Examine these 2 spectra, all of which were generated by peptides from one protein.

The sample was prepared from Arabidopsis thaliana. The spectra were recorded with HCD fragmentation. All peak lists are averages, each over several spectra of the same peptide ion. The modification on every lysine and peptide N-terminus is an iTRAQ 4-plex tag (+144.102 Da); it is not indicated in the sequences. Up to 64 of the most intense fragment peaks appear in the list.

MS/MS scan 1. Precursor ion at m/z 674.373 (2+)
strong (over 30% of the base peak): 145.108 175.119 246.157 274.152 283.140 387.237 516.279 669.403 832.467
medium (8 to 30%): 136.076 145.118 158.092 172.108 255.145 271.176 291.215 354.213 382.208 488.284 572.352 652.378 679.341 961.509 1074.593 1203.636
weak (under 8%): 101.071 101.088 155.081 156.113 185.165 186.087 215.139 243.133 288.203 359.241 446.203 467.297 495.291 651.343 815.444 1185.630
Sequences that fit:
  EIEYPGQVLR, probability 99%
Peak labels:
ion	m/z
b(1)	274.152
internal-PGQ	283.140
y(1)	175.119
y(6)	669.403
cleaved tag	145.108
a(1)	246.157
b(3)	516.279
b(2)	387.237
y(7)	832.467
internal-PGQV	382.208
b(4)	679.341
y(9)	1074.593
y(1)-NH3	158.092
y(6)-NH3	652.378
y(2)-NH3	271.176
a(3)	488.284
imm. Y	136.076
y(5)	572.352
y(2)	288.203
a(2)	359.241
internal-PGQVL	495.291
y(7)-NH3	815.444
imm. Q	101.071
a(4)	651.343
internal-PG	155.081
internal-IE-CO	215.139
internal-IE	243.133
internal-YPGQ	446.203
internal-GQ	186.087

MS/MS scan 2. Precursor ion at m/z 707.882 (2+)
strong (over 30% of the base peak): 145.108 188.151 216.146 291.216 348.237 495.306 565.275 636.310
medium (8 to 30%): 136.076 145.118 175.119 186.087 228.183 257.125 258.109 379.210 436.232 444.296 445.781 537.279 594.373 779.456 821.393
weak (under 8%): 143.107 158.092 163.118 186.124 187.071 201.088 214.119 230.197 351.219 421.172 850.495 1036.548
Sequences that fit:
  AYGEAANVFGK, probability 99%
Peak labels:
ion	m/z
y(2)	348.237
cleaved tag	145.108
y(3)	495.306
y(1)	291.216
b(1)	216.146
b(4)	565.275
a(1)	188.151
b(5)	636.310
b(3)	436.232
y(4)	594.373
b(7)	821.393
b(2)	379.210
imm. Y	136.076
a(4)	537.279
internal-GEA	258.109
internal-AN	186.087
y(6)	779.456
internal-AAN	257.125
a(2)	351.219
internal-NV-CO	186.124
internal-NV	214.119
internal-YGEA	421.172
internal-GE	187.071
y(7)	850.495
y(9)	1036.548
internal-AN-CO	158.092
internal-EA	201.088

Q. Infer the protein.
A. Oxygen-evolving enhancer protein 2-1, chloroplastic (PSBP1, Q42029).

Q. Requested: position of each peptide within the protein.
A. AYGEAANVFGK (78-88), EIEYPGQVLR (116-125).

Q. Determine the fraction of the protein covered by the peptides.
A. The covered part amounts to 21 of 263 residues (8%).